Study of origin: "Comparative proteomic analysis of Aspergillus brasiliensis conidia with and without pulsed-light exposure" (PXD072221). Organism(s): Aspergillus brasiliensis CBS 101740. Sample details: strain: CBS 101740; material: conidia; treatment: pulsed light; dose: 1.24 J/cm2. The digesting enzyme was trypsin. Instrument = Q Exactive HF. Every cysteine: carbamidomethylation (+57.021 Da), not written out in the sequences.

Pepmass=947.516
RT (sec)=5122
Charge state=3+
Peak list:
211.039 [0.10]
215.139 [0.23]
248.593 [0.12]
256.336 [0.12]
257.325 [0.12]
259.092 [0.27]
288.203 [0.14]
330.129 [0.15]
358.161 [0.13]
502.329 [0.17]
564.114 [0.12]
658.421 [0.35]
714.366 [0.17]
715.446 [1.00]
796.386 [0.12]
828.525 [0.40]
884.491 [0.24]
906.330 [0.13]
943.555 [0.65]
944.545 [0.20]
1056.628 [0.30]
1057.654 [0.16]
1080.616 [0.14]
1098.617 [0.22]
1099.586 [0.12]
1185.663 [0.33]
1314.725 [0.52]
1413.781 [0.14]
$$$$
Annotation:
  215.139 internal-TI
  259.092 internal-EE
  288.203 y2
  330.129 internal-EEA
  358.161 internal-VEE
  502.329 y4
  658.421 y6
  714.366 b13 2+
  715.446 y7
  828.525 y8
  884.491 b8
  943.555 y9
  1056.628 y10
  1080.616 b10-H2O
  1098.617 b10
  1185.663 y11
  1314.725 y12
  1413.781 y13
Call: ETVNKVNVTIEEAVEEIDIGGVTLLR (90%)
Intensity explained: 81%
Backbone bonds with an ion: 12 of 25
Protein: MGS-like domain-containing protein (ASPBRDRAFT_44222, A0A1L9UI06)
Species: Aspergillus brasiliensis
Neutral mass: 2839.526 Da
Order not shown by the fragments: E1-V8, T9-I10, E11-A13, G21-V22, T23-L24, L25-R26